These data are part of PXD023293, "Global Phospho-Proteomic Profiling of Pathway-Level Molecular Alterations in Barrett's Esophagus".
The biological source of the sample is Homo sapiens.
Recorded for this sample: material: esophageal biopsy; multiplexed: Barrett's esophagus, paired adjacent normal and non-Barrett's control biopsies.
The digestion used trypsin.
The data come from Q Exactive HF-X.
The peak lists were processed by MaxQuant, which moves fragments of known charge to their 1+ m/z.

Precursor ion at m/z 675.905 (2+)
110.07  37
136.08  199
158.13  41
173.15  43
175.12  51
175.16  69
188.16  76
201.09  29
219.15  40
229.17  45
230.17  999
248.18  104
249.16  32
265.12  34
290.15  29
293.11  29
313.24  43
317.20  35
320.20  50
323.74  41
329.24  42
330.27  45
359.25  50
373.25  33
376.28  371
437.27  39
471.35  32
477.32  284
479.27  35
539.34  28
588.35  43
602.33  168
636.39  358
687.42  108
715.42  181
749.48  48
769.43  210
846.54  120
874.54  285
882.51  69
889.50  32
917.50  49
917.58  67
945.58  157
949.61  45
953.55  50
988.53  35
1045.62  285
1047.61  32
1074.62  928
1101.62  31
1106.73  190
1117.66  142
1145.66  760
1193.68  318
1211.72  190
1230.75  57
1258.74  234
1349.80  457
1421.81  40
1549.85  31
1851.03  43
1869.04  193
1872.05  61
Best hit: [+42.0106]-SDK[+229.1629]LPYK[+229.1629], 99%
Explained intensity: 30%
Bond coverage: 5 of 6
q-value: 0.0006
Protein's organism: Homo sapiens
Observed mass: 1349.795 Da
Peak annotations: 136.08 -> imm(Y); 230.17 -> whole tag; 376.28 -> y1; 479.27 -> b6-H2O^2; 539.34 -> y2; 602.33 -> b3; 636.39 -> y3; 687.42 -> a4; 715.42 -> b4; 749.48 -> y4; 1106.73 -> y5